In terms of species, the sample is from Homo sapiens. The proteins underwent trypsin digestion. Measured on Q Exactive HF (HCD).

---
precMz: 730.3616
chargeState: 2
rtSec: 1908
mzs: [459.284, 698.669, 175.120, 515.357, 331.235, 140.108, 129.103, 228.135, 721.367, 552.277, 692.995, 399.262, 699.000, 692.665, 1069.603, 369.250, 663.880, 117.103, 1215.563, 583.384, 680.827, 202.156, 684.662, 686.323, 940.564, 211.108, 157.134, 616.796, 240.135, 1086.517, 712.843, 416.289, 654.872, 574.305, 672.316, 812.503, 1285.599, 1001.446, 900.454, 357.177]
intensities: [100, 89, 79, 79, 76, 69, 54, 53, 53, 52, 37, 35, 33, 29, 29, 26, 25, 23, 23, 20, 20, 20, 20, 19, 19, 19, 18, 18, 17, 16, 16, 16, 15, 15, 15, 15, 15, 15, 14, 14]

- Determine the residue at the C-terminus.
  R, that is, arginine.

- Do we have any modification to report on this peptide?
  No, there is none to report.

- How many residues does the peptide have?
  It has 13 residues.

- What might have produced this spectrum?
  VQEGETIEDGARR
Estimated probability: 99%

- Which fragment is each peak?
  459.28 y(4), 175.12 y(1), 228.14 b(2), 721.37 p-H2O++, 552.28 y(10)++, 1215.56 y(11)-NH3, 680.83 y(12)++, 686.32 y(6)-NH3, 211.11 b(2)-NH3, 616.80 y(11)++, 1086.52 y(10)-NH3, 574.31 y(5), 672.32 y(12)-NH3++, 1285.60 b(12), 1001.45 b(9), 900.45 y(8)-NH3, 357.18 b(3)

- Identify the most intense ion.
  Peak at m/z 459.284, assigned y(4): the last 4 residues (GARR), charge 1+.